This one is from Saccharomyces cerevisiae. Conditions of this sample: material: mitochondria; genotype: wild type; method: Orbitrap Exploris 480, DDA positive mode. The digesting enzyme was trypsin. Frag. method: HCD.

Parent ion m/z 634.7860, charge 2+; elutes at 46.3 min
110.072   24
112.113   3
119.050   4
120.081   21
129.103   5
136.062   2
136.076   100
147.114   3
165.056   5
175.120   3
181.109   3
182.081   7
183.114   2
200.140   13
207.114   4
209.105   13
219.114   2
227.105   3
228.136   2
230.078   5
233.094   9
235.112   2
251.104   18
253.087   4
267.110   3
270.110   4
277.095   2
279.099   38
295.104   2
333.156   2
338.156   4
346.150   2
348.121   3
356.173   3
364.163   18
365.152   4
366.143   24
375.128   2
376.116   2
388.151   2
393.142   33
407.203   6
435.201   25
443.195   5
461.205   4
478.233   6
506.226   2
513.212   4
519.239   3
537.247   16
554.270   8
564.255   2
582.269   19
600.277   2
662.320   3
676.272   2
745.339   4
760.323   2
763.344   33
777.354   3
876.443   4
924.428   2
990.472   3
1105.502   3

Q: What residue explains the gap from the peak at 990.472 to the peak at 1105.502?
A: Observed difference: 115.030. Matching residue: aspartate (D). Residue mass: 115.027.

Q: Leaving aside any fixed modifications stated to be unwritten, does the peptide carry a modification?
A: No reportable modification.

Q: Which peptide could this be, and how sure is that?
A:
1. YDNIPEHAFY (confidence 0.99)

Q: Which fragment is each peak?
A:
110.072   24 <immonium H>
112.113   3 <?>
119.050   4 <?>
120.081   21 <immonium F>
129.103   5 <?>
136.062   2 <?>
136.076   100 <immonium Y>
147.114   3 <?>
165.056   5 <?>
175.120   3 <?>
181.109   3 <int(HA-CO)>
182.081   7 <y1>
183.114   2 <?>
200.140   13 <int(NI-CO)>
207.114   4 <?>
209.105   13 <int(HA)>
219.114   2 <int(AF)>
227.105   3 <int(PE)>
228.136   2 <int(NI)>
230.078   5 <int(DN)>
233.094   9 <?>
235.112   2 <?>
251.104   18 <a2>
253.087   4 <?>
267.110   3 <int(EH)>
270.110   4 <?>
277.095   2 <?>
279.099   38 <b2>
295.104   2 <?>
333.156   2 <?>
338.156   4 <?>
346.150   2 <int(PEH-H2O)>
348.121   3 <?>
356.173   3 <int(HAF)>
364.163   18 <int(PEH)>
365.152   4 <?>
366.143   24 <?>
375.128   2 <b3-H2O>
376.116   2 <b3-NH3>
388.151   2 <?>
393.142   33 <b3>
407.203   6 <?>
435.201   25 <int(PEHA)>
443.195   5 <?>
461.205   4 <?>
478.233   6 <a4>
506.226   2 <b4>
513.212   4 <?>
519.239   3 <y4-H2O>
537.247   16 <y4>
554.270   8 <?>
564.255   2 <?>
582.269   19 <int(PEHAF)>
600.277   2 <?>
662.320   3 <?>
676.272   2 <?>
745.339   4 <y6-H2O>
760.323   2 <?>
763.344   33 <y6>
777.354   3 <?>
876.443   4 <?>
924.428   2 <?>
990.472   3 <y8>
1105.502   3 <y9>

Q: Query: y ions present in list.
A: y1, y4, y6, y8 and y9.

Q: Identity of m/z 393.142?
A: At m/z 393.142: b3, corresponding to the first 3 residues (YDN), charge 1+.

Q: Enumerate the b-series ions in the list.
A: b2, b3 and b4.